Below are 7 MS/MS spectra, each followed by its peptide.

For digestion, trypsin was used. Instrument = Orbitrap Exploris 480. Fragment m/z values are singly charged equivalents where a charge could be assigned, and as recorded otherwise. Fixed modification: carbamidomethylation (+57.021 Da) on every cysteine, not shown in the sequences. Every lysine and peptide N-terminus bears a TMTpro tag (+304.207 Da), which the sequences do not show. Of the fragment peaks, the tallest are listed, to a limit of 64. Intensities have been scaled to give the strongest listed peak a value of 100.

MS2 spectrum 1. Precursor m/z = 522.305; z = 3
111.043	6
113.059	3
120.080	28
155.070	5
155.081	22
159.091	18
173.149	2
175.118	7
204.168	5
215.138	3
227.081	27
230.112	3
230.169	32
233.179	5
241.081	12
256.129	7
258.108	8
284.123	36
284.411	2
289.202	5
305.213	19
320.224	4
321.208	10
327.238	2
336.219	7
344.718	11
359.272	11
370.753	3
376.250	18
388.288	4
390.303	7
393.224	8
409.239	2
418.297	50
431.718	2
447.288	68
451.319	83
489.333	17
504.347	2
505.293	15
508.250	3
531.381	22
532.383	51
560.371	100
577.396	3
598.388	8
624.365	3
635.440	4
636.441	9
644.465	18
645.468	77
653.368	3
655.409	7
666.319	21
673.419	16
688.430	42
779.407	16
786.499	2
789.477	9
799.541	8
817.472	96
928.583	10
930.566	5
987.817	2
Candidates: {"IAPSILSADFAR": "very strong, 99%"}
Bonds covered: 8 of 11; Precursor neutral mass: 1563.893 Da
Peaks accounted for: [(175.12, "y1"), (393.22, "y3"), (508.25, "y4"), (666.32, "y6"), (779.41, "y7"), (418.30, "b1"), (489.33, "b2"), (673.42, "b4"), (786.50, "b5"), (655.41, "b4-H2O"), (390.30, "a1"), (120.08, "Imm-F"), (305.21, "intact tag")]

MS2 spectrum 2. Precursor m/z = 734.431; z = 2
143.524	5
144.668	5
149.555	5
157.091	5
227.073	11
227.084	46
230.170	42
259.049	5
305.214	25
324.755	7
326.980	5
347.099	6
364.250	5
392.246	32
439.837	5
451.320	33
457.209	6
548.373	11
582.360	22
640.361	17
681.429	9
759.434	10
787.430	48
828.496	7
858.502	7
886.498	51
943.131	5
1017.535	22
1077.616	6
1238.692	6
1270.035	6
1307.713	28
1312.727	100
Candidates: {"SFTFVMK": "strong, 95%"}
Bonds covered: 5 of 6; Precursor neutral mass: 1466.847 Da
Peaks accounted for: [(451.32, "y1"), (582.36, "y2"), (681.43, "y3"), (828.50, "y4"), (392.25, "b1"), (640.36, "b3"), (787.43, "b4"), (886.50, "b5"), (1017.54, "b6"), (364.25, "a1"), (759.43, "a4"), (858.50, "a5"), (305.21, "intact tag")]

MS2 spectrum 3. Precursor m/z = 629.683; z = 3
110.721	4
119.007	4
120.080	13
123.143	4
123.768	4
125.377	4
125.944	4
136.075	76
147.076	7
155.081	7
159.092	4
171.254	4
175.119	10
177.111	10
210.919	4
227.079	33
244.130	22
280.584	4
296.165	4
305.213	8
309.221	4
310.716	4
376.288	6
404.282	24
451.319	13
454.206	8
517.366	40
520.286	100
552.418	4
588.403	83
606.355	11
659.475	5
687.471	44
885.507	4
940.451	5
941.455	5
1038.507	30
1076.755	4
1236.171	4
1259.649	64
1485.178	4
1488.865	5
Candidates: {"VIAVYPGTFDPFTR": "very strong, 99%"}
Bonds covered: 7 of 13; Precursor neutral mass: 1886.027 Da
Peaks accounted for: [(175.12, "y1"), (520.29, "y4"), (940.45, "y8"), (404.28, "b1"), (517.37, "b2"), (588.40, "b3"), (687.47, "b4"), (376.29, "a1"), (659.48, "a4"), (155.08, "internal PG"), (120.08, "Imm-F"), (136.08, "Imm-Y"), (305.21, "intact tag"), (941.46, "y8 isotope")]

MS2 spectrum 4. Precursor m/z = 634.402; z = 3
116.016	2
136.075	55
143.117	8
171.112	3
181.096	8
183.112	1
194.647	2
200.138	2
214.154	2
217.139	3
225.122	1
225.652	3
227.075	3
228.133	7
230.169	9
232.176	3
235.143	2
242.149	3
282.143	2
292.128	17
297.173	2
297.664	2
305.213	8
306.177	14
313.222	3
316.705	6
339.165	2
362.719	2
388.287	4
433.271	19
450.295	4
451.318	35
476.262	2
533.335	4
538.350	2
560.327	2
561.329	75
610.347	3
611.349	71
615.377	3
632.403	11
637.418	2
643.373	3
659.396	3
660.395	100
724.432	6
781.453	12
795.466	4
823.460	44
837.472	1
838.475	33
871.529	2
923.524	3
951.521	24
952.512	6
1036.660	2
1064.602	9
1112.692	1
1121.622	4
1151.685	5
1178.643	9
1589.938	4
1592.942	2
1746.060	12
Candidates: {"AKLDDLVSK": "strong, 90%"}
Bonds covered: 5 of 8; Precursor neutral mass: 1900.184 Da
Peaks accounted for: [(451.32, "y1"), (538.35, "y2"), (637.42, "y3"), (433.27, "y5++"), (1036.66, "b4"), (1151.69, "b5"), (305.21, "intact tag")]

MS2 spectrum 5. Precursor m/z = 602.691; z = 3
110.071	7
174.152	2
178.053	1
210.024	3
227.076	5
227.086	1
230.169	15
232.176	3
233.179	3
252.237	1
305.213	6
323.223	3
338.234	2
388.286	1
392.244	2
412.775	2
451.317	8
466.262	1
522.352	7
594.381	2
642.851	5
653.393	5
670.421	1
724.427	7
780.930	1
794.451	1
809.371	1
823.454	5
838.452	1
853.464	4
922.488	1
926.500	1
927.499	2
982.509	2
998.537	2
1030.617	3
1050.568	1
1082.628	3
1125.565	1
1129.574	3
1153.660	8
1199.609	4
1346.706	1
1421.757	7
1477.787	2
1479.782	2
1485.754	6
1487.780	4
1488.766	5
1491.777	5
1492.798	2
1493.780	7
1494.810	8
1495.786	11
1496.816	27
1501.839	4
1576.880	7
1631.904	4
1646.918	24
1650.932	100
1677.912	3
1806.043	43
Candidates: {"SKEEAMAK": "strong, 90%"}
Bonds covered: 7 of 7; Precursor neutral mass: 1805.051 Da
Peaks accounted for: [(451.32, "y1"), (522.35, "y2"), (653.39, "y3"), (724.43, "y4"), (853.46, "y5"), (982.51, "y6"), (392.24, "b1"), (412.78, "b2++"), (1082.63, "b4"), (1153.66, "b5"), (642.85, "b6++"), (1806.04, "p"), (305.21, "intact tag")]

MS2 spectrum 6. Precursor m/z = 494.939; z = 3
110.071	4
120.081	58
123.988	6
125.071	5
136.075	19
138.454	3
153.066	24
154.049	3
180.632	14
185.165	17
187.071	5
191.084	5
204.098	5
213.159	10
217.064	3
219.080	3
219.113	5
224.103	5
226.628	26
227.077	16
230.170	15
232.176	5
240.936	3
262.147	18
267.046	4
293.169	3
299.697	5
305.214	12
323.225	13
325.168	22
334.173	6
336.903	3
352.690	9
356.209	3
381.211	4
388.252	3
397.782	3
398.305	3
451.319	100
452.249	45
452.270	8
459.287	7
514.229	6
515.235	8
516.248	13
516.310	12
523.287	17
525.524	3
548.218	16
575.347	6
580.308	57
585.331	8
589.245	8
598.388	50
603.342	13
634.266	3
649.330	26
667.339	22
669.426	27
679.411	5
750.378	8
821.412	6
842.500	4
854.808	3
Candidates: {"M(ox)AGSM(ox)AFK": "very strong, 99%"}
Bonds covered: 7 of 7; Precursor neutral mass: 1481.795 Da
Peaks accounted for: [(451.32, "y1"), (598.39, "y2"), (299.70, "y2++"), (669.43, "y3"), (452.25, "b1"), (523.29, "b2"), (580.31, "b3"), (667.34, "b4"), (459.29, "b2-CH4SO"), (516.31, "b3-CH4SO"), (603.34, "b4-CH4SO"), (649.33, "b4-H2O"), (750.38, "b5-CH4SO"), (821.41, "b6-CH4SO"), (191.08, "internal M(ox)A-CO"), (219.08, "internal M(ox)A"), (219.11, "internal AF"), (120.08, "Imm-F"), (305.21, "intact tag")]

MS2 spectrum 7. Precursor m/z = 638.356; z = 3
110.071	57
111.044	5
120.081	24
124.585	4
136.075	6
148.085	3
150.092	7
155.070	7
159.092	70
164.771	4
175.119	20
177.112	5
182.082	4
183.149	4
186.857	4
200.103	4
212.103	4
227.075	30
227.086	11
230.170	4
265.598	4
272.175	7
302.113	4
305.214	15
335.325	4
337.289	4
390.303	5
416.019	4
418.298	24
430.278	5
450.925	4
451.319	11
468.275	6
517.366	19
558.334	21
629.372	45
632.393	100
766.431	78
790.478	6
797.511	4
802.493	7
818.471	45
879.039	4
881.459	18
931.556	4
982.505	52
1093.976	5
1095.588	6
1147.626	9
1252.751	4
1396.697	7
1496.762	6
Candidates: {"IVDWLTDHAQGVVR": "very strong, 99%"}
Bonds covered: 11 of 13; Precursor neutral mass: 1912.046 Da
Peaks accounted for: [(175.12, "y1"), (430.28, "y4"), (558.33, "y5"), (629.37, "y6"), (766.43, "y7"), (881.46, "y8"), (982.51, "y9"), (1095.59, "y10"), (1396.70, "y12"), (418.30, "b1"), (517.37, "b2"), (632.39, "b3"), (818.47, "b4"), (931.56, "b5"), (1147.63, "b7"), (390.30, "a1"), (790.48, "a4"), (200.10, "internal AQ"), (302.11, "internal DW"), (110.07, "Imm-H"), (159.09, "Imm-W"), (305.21, "intact tag")]